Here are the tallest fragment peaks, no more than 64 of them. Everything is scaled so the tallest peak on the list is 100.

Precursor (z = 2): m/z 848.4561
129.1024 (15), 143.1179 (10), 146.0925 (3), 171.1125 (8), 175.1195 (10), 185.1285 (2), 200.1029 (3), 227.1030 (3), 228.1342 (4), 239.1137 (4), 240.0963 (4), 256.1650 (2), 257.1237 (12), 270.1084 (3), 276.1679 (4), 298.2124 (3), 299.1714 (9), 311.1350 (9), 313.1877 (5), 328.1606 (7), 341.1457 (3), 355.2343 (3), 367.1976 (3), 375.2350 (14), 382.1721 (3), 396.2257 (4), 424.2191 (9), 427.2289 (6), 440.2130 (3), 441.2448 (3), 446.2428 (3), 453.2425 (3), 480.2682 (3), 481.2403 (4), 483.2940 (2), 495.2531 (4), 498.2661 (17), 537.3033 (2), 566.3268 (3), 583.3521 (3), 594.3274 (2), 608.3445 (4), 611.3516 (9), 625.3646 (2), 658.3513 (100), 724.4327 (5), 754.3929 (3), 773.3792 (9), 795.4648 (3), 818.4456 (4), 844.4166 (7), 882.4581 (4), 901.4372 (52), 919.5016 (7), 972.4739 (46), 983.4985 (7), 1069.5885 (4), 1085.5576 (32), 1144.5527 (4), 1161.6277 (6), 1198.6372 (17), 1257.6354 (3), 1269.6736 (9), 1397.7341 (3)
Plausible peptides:
* AVQQALLAGADPADVTR (secure, 99%)
Precursor mass error: +1.5 ppm
Explained intensity: 77%
Bond coverage: 13 of 16
Precursor neutral mass: 1694.898 Da
Residues the ladder does not order: A1-V2, P12-D14
Marked peaks:
143.1179,a2
171.1125,b2
175.1195,y1
185.1285,int(AL)
200.1029,int(QA)
228.1342,int(VQ)
257.1237,int(QQ)
276.1679,y2
298.2124,int(ALL)
299.1714,b3
313.1877,int(QAL)
328.1606,int(QQA)
341.1457,int(GADP)
355.2343,int(LLAG)
375.2350,y3
427.2289,b4
441.2448,int(QQAL)
481.2403,b5-NH3
498.2661,b5
583.3521,a6
594.3274,b6-NH3
611.3516,b6
658.3513,y6
724.4327,b7
754.3929,y15-H2O^2
773.3792,y7
795.4648,b8
844.4166,y8
901.4372,y9
972.4739,y10
1085.5576,y11
1198.6372,y12
1269.6736,y13
1397.7341,y14

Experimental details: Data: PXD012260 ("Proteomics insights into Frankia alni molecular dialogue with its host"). The material is from Frankia alni ACN14a. Conditions of this sample: strain: ACN14a. The digesting enzyme was trypsin. Instrument | Q Exactive.